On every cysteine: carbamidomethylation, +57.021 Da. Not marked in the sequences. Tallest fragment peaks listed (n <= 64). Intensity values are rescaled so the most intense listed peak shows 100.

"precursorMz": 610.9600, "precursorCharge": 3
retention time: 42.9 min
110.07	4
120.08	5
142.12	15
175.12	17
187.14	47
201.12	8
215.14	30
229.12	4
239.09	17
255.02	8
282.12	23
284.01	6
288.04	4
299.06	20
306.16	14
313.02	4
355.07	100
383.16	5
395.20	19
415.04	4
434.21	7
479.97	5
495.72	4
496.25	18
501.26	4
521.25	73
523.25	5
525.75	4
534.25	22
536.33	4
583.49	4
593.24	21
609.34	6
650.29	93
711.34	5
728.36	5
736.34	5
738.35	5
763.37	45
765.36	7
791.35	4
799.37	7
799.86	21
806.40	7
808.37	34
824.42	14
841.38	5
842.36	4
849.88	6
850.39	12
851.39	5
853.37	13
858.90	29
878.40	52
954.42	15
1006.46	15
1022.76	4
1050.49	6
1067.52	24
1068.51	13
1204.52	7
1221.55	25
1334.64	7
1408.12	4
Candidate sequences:
* ITSGHLSQQDLESQMR isolated at M+1	probable, 90%
Modified residues: none | Monoisotopic mass: 1828.8738 Da | Bond coverage: 13 of 15 | Source protein: Serine/threonine-protein kinase ULK4 (ULK4, Q96C45) | Protein positions: 395-410 | Organism: Homo sapiens | Precursor neutral mass: 1829.858 Da (M+1 peak) | Order taken from the database: S3-G4, S7-Q8
Peak assignments: 110.07 imm H, 175.12 y1, 187.14 a2, 201.12 LS internal, 215.14 b2, 229.12 DL internal, 282.12 SGH internal, 306.16 y2, 383.16 TSGH internal, 395.20 SGHL internal, 434.21 y3, 496.25 b5, 521.25 y4, 525.75 b10-17^2+, 534.25 b10^2+, 609.34 b6, 650.29 y5, 736.34 y12^2+, 763.37 y6, 799.37 y14-18^2+, 799.86 y14-17^2+, 806.40 b8-18, 808.37 y14^2+, 824.42 b8, 849.88 y15-18^2+, 850.39 y15-17^2+, 858.90 y15^2+, 878.40 y7, 1006.46 y8, 1050.49 b10-17, 1067.52 b10, 1204.52 y10-17, 1221.55 y10, 1334.64 y11

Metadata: The sample was obtained from Homo sapiens. Cleavage enzyme: trypsin. Fragmentation | HCD.